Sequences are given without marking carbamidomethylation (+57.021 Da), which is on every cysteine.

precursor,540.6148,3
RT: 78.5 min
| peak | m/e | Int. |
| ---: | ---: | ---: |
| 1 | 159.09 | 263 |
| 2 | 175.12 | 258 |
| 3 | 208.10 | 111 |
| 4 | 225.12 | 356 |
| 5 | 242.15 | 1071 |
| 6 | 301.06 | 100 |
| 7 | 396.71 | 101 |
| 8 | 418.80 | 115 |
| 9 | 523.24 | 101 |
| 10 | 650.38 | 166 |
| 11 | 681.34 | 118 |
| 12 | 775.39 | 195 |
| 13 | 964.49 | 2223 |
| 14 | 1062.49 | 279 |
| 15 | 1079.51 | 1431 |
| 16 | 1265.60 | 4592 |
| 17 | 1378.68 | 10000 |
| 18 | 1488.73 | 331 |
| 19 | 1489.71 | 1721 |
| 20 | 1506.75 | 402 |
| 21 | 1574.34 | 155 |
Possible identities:
* LQLWDTAGQERFR | low, 40%
* LQIWDTAGQERFR | low, 40%
* IQLWDTAGQERFR | very low, 20%
Precursor neutral mass: 1618.823 Da
Assigned peaks for the leading candidate: 159.09 is immonium W; 175.12 is y1; 225.12 is b2-NH3; 242.15 is b2; 396.71 is y6²⁺; 681.34 is y11-NH3²⁺; 775.39 is y6-NH3; 964.49 is y8; 1062.49 is y9-NH3; 1079.51 is y9; 1265.60 is y10; 1378.68 is y11; 1488.73 is y12-H2O; 1489.71 is y12-NH3; 1506.75 is y12

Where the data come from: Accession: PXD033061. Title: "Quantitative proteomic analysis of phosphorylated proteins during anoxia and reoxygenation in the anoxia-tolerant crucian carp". Sample from Carassius carassius. Digestion was done with trypsin. Spectra from Q Exactive.